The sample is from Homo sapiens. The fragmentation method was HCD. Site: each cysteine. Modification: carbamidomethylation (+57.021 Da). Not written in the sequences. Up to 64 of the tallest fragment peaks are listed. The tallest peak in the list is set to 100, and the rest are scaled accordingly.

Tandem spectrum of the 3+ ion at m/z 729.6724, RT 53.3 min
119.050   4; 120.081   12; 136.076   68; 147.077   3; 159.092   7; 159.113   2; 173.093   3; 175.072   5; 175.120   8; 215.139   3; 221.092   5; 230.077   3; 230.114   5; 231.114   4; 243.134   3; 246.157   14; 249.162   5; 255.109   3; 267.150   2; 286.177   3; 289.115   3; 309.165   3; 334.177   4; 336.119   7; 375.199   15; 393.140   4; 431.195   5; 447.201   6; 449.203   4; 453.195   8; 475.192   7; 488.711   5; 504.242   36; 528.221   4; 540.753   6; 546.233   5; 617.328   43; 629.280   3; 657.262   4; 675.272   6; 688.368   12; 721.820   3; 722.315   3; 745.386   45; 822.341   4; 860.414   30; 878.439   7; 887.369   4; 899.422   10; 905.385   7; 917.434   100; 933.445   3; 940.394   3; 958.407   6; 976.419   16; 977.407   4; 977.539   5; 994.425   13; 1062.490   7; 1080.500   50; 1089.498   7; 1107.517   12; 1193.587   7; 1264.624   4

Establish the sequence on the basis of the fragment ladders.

The precursor is at m/z 729.6724, its charge is 3+, and its neutral mass is 2185.995 Da.

y series, read from the C-terminus, starting from water plus a proton (19.018):
y1 175.120: +156.102 = R
y2 246.157: +71.037 = A
y3 375.199: +129.042 = E
y4 504.242: +129.043 = E
y5 617.328: +113.086 = L/I
y6 688.368: +71.040 = A
y7 745.386: +57.018 = G
y8 860.414: +115.028 = D
y9 917.434: +57.020 = G
y10 1080.500: +163.066 = Y
y11 1193.587: +113.087 = L/I
y12 1264.624: +71.037 = A
Whole peptide (MH+) minus the last y ion: 922.38 = an unassigned stretch

b series from the N-terminal end, starting value H+ (1.007):
b2 175.072: +174.065 = a mass that would fit S + S
b? 289.115: +114.043 = a mass that would fit N, or G + G
b? 475.192: +186.077 = W
b? 546.233: +71.041 = A
b? 675.272: +129.039 = E
b? 822.341: +147.069 = F
b? 994.425: +172.084 = perhaps A + T (order unknown)
b? 1107.517: +113.092 = L/I

Across the two ladders, b 822.341 to the complement of y 1264.624: 101.04 = T

That gives [174.065][114.043]WAEFTALYGDGALEEAR; these steps do not settle the rest. Each L may be isoleucine.

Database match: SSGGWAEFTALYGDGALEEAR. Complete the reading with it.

- SS: calculated 174.064, observed 174.065
- GG: calculated 114.043, observed 114.043
Peptide mass: 2185.992 Da (calculated).

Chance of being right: 99%
Fragment matches:
175.120,y1
246.157,y2
375.199,y3
504.242,y4
617.328,y5
309.165,y5^2
688.368,y6
745.386,y7
860.414,y8
917.434,y9
1080.500,y10
540.753,y10^2
1193.587,y11
1264.624,y12
175.072,b2
289.115,b4
475.192,b5
546.233,b6
675.272,b7
822.341,b8
994.425,b10
1107.517,b11
899.422,y9-H2O
1062.490,y10-H2O
528.221,b6-H2O
657.262,b7-H2O
905.385,b9-H2O
976.419,b10-H2O
1089.498,b11-H2O
147.077,a2
447.201,a5
173.093,int TA
215.139,int LE-CO
221.092,int YG
230.077,int GDG
243.134,int LE
286.177,int TAL
334.177,int LYG
336.119,int YGD
393.140,int YGDG
449.203,int AEFT
120.081,imm(F)
136.076,imm(Y)
159.092,imm(W)